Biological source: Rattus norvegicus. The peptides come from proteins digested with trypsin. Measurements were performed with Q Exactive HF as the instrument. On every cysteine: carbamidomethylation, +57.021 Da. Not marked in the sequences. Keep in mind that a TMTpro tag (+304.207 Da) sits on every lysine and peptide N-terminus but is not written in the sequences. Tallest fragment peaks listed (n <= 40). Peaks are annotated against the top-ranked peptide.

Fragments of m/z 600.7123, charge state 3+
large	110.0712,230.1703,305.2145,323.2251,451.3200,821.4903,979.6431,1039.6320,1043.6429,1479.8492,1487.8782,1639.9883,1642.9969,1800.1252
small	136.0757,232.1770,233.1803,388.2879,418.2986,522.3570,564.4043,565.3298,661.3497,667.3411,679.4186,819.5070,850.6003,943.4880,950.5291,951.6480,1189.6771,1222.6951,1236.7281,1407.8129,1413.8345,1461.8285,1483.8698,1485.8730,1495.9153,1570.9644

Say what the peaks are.
y1 at 451.3200, y2 at 564.4043, y4 at 821.4903, y5 at 950.5291, b1 at 418.2986, b2 at 850.6003, b3 at 979.6431, b5 at 1236.7281, a3 at 951.6480, prec at 1800.1252, whole tag at 305.2145

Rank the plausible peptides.
LKEPCLK (confidence 98%)

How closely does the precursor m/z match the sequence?
With a calculated m/z of 600.7126, the error comes to -0.6 ppm.